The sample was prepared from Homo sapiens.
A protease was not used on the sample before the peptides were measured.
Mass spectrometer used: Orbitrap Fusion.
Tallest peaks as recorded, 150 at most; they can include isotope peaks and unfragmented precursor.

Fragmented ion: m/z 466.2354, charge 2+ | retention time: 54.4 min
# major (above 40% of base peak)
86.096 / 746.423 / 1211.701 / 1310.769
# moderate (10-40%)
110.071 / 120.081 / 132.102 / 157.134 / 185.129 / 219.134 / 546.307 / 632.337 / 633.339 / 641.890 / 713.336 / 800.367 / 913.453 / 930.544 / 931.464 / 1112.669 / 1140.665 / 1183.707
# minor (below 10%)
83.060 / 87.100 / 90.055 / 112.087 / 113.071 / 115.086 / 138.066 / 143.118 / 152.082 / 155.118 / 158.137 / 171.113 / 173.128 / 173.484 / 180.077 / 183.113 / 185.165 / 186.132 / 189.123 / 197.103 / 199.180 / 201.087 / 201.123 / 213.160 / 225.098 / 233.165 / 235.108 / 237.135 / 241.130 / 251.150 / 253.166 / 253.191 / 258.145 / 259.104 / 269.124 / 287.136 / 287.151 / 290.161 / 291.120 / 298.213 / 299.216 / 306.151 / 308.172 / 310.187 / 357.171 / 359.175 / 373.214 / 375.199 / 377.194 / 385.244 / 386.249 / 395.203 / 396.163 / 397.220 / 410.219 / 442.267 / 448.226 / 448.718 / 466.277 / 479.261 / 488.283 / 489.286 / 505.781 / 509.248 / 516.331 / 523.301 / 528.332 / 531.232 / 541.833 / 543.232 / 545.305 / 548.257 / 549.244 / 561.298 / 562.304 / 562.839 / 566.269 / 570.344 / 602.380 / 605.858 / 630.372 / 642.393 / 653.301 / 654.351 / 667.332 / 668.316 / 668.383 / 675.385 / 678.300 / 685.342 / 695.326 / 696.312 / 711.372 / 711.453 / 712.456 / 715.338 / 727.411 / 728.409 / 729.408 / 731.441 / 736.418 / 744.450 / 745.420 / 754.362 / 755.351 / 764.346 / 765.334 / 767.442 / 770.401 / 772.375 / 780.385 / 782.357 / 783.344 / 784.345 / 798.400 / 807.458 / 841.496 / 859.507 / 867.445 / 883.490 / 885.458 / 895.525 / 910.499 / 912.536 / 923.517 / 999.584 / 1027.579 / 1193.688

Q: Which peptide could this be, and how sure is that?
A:
1. GLHSNGFSL (prob. 0.99)

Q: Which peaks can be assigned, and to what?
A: 132.102 y(1), 219.134 y(2), 171.113 b(2), 308.172 b(3), 395.203 b(4), 509.248 b(5), 566.269 b(6), 713.336 b(7), 357.171 b(7) 2+, 800.367 b(8), 201.123 y(2)-H2O, 290.161 b(3)-H2O, 377.194 b(4)-H2O, 548.257 b(6)-H2O, 549.244 b(6)-NH3, 695.326 b(7)-H2O, 696.312 b(7)-NH3, 782.357 b(8)-H2O, 783.344 b(8)-NH3, 143.118 a(2), 685.342 a(7), 772.375 a(8), 931.464 p, 259.104 SNG internal, 396.163 HSNG internal, 86.096 imm. L/I, 110.071 imm. H, 120.081 imm. F, 87.100 imm. L/I isotope, 784.345 b(8)-NH3 isotope
Another precursor seems to contribute: ALLSGLREA, charge 2, m/z 465.28; its peaks: 90.055 y(1), 185.129 b(2), 298.213 b(3), 375.199 y(3), 385.244 b(4), 442.267 b(5), 488.283 y(4), 545.305 y(5), 632.337 y(6), 711.453 b(7), 745.420 y(7)